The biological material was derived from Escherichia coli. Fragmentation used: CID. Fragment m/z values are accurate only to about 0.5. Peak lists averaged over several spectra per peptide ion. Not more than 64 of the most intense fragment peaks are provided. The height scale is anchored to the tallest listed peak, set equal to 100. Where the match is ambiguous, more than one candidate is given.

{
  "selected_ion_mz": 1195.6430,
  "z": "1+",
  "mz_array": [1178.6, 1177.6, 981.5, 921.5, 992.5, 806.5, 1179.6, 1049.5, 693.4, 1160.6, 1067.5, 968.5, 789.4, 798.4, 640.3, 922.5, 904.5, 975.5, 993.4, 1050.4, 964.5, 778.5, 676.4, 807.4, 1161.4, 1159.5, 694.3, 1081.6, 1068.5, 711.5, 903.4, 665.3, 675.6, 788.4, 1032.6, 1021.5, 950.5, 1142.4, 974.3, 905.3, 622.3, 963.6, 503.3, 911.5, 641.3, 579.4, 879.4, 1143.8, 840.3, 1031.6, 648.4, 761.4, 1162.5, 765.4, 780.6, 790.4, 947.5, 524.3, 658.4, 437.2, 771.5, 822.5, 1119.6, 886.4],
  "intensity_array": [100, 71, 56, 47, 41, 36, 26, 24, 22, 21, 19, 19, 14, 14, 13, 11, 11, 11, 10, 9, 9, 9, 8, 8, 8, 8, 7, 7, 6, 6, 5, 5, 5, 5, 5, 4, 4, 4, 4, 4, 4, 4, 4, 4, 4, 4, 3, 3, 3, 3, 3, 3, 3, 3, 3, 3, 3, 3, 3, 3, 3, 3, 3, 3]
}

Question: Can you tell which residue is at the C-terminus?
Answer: Lysine [K].

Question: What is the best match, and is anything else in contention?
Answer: NIGISAHIDAGK
Match confidence: 0.99
Runners-up: none found

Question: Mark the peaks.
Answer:
1178.6  p-17
1177.6  p-18
921.5  b9
992.5  b10
806.5  b8
1049.5  b11
693.4  b7 or y7-18
968.5  y10
798.4  y8
640.3  y6
922.5  b9 isotope
993.4  b10 isotope
1050.4  b11 isotope
964.5  a10
778.5  a8
807.4  b8 isotope
788.4  b8-18
641.3  y6 isotope

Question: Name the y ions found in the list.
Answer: y6, y8 and y10.

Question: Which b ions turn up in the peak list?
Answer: b8, b9, b10 and b11.

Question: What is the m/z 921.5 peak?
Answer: You are looking at b9 at m/z 921.5, which corresponds to the first 9 residues (NIGISAHID), charge 1+.